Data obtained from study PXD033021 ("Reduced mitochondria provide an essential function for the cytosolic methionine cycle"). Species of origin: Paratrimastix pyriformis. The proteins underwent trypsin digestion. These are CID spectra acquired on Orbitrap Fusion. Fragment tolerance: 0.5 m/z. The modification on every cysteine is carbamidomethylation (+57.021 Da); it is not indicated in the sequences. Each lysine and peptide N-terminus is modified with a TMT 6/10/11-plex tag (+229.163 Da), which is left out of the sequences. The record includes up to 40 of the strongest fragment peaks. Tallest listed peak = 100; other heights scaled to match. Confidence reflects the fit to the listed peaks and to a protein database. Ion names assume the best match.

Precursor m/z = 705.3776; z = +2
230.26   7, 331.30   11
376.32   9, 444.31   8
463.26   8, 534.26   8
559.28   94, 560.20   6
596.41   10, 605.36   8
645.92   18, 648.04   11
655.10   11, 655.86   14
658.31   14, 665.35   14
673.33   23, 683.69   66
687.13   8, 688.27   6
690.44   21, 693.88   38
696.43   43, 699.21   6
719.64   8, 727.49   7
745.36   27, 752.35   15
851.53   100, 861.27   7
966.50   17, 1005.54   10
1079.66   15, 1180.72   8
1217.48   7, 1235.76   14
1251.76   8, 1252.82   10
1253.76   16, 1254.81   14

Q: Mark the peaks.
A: 665.35: y5+; 752.35: y6+ +S; 851.53: y7+ +V; 966.50: y8+ +D; 1079.66: y9+ +I; 331.30: b1+ +T; 444.31: b2+ +I; 559.28: b3+ +D; 658.31: b4+ +V; 745.36: b5+ +S; 1005.54: b7+ +PY; 1235.76: b9+ +TE; 727.49: b5-H2O+; 1217.48: b9-H2O+; 696.43: p-H2O++; 560.20: b3+ isotope

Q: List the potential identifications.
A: TIDVSPYTER
Confidence in the match: 0.99